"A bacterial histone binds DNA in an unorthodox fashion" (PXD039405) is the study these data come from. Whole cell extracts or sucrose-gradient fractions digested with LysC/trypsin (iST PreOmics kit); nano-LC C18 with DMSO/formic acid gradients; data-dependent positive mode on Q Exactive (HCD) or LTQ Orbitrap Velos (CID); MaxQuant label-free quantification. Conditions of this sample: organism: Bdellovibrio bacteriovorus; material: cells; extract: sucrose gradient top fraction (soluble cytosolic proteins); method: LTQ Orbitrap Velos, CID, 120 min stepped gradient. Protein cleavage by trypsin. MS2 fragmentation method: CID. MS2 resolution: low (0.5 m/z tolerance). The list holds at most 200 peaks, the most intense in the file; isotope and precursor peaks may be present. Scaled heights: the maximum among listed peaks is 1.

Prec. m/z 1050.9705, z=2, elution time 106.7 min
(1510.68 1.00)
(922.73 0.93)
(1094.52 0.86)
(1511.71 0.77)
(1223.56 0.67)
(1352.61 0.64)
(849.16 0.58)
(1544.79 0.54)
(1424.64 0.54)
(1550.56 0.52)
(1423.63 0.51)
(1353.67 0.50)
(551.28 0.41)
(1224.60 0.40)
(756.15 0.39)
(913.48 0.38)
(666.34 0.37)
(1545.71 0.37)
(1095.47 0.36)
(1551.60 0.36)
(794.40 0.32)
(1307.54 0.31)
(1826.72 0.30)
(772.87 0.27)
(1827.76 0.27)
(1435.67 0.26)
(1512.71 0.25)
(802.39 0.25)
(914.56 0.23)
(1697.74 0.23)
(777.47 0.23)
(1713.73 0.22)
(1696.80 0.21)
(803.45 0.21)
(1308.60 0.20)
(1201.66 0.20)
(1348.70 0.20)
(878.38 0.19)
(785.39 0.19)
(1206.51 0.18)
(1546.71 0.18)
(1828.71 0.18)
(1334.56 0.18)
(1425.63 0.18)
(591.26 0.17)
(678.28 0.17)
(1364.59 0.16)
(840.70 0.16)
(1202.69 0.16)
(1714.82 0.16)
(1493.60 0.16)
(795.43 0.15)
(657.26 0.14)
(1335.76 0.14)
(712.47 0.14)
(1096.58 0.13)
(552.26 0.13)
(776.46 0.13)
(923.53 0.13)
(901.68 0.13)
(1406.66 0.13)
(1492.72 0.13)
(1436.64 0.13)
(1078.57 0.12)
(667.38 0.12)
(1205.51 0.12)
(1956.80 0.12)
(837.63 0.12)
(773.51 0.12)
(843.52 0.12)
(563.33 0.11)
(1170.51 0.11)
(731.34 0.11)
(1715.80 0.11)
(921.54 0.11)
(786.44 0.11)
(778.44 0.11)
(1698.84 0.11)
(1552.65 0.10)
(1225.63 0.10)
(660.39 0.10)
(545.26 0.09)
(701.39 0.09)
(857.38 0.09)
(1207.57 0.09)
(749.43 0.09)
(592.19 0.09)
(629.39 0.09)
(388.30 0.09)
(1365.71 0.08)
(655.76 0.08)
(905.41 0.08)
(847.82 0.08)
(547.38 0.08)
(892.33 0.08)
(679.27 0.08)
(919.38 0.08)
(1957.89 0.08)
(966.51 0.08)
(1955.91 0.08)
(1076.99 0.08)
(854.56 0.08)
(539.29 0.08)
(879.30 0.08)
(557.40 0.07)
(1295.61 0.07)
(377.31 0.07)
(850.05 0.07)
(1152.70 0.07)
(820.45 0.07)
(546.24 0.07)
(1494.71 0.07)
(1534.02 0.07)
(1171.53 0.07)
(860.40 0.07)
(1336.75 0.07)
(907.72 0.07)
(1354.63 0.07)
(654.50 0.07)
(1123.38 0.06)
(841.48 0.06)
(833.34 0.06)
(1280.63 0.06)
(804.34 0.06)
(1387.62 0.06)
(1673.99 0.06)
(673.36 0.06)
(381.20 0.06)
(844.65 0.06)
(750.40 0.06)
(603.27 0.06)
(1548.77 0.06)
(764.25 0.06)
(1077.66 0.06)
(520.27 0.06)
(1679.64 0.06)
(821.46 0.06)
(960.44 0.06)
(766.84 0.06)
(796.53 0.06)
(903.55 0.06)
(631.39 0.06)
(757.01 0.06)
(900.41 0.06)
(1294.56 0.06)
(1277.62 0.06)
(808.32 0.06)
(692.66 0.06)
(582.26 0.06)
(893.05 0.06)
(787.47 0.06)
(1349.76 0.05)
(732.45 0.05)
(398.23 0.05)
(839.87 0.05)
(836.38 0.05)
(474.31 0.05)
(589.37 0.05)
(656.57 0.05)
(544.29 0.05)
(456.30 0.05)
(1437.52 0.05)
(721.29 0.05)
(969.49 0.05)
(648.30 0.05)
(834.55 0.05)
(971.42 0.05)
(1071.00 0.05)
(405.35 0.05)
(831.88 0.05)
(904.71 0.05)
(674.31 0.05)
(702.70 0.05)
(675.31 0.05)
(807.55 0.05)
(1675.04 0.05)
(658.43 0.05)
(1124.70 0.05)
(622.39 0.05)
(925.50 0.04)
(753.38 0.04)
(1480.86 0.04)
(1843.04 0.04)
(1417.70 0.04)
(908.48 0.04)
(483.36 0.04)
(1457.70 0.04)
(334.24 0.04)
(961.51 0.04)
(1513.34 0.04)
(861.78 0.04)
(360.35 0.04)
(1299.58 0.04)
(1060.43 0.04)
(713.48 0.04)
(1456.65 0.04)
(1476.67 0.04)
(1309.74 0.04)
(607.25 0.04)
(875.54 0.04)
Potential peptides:
* AADFWSAEEYHQDYLQK - 99%
Mods: none
Elemental formula: C96H129N23O31
Monoisotopic mass: 2099.9225 Da
Share of listed intensity explained: 56%
Backbone bonds with an ion: 13 of 16
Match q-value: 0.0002
Source protein: Peptide methionine sulfoxide reductase MsrA (msrA, A0A1Z3NAI8)
Observed mass: 2099.926 Da
Order not shown by the fragments: A1-D3, Q16-K17
Labelled peaks:
m/z 388.30: y3
m/z 551.28: y4
m/z 552.26: y4 isotope
m/z 563.33: a5
m/z 591.26: b5
m/z 592.19: b5 isotope
m/z 648.30: y5-H2O
m/z 666.34: y5
m/z 667.38: y5 isotope
m/z 678.28: b6
m/z 679.27: b6 isotope
m/z 712.47: y11++
m/z 721.29: a7
m/z 731.34: b7-H2O
m/z 732.45: b7-H2O isotope
m/z 749.43: b7
m/z 756.15: y12++
m/z 794.40: y6
m/z 795.43: y6 isotope
m/z 849.16: y13++
m/z 857.38: b14++
m/z 860.40: b8-H2O
m/z 878.38: b8
m/z 879.30: b8 isotope
m/z 913.48: y7-H2O or y14-H2O++
m/z 922.73: y14++
m/z 1094.52: y8
m/z 1095.47: y8 isotope
m/z 1170.51: b10
m/z 1171.53: b10 isotope
m/z 1205.51: y9-H2O
m/z 1206.51: y9-NH3
m/z 1207.57: y9-NH3 isotope
m/z 1223.56: y9
m/z 1224.60: y9 isotope
m/z 1307.54: b11
m/z 1308.60: b11 isotope
m/z 1334.56: y10-H2O
m/z 1352.61: y10
m/z 1353.67: y10 isotope
m/z 1406.66: y11-NH3
m/z 1423.63: y11
m/z 1424.64: y11 isotope
m/z 1435.67: b12
m/z 1436.64: b12 isotope
m/z 1493.60: y12-NH3
m/z 1494.71: y12-NH3 isotope
m/z 1510.68: y12
m/z 1511.71: y12 isotope
m/z 1550.56: b13
m/z 1551.60: b13 isotope
m/z 1696.80: y13
m/z 1697.74: y13 isotope
m/z 1713.73: b14
m/z 1714.82: b14 isotope
m/z 1826.72: b15
m/z 1827.76: b15 isotope